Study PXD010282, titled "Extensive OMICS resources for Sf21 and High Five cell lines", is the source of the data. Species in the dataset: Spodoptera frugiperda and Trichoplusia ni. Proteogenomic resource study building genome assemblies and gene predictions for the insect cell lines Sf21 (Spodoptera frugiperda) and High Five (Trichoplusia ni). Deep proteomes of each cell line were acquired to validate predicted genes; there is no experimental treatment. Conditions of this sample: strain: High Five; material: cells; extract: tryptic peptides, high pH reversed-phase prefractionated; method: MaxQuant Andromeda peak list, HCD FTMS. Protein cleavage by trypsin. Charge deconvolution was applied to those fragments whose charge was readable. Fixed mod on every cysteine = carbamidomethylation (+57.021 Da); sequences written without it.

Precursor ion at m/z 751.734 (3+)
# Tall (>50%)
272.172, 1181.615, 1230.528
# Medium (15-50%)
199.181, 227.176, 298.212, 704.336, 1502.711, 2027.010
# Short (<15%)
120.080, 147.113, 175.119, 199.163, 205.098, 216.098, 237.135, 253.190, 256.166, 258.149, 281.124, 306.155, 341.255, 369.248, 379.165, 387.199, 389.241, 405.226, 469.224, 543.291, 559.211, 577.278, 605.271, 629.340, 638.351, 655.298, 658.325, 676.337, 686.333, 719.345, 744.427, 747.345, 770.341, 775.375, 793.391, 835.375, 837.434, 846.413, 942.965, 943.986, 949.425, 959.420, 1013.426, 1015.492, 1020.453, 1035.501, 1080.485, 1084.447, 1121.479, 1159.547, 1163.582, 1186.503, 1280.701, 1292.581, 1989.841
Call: LLAAPDSPAHVPAGPDVQQLEK
Estimated confidence: very likely, 90%
Formula: C100H161N27O32
Explained intensity: 39%
Protein match: Protein ABHD16A isoform X1 (LOC113499751, A0A7E5W6I0)
Residues: 456-477
Organism: Trichoplusia ni
Order not fixed by the main ion series: P5-H10, P12-D16, V17-Q19, L20-E21
Explained peaks: 147.113 -> y1 | 199.181 -> a2 | 227.176 -> b2 | 256.166 -> internal LAA | 258.149 -> y2-18 | 298.212 -> b3 | 306.155 -> internal PAH | 341.255 -> a4 | 369.248 -> b4 | 389.241 -> y3 | 405.226 -> internal PAHV | 605.271 -> internal PDSPAH | 744.427 -> y6 | 942.965 -> y18(2+) | 1181.615 -> y11 | 1280.701 -> y12 | 2027.010 -> y20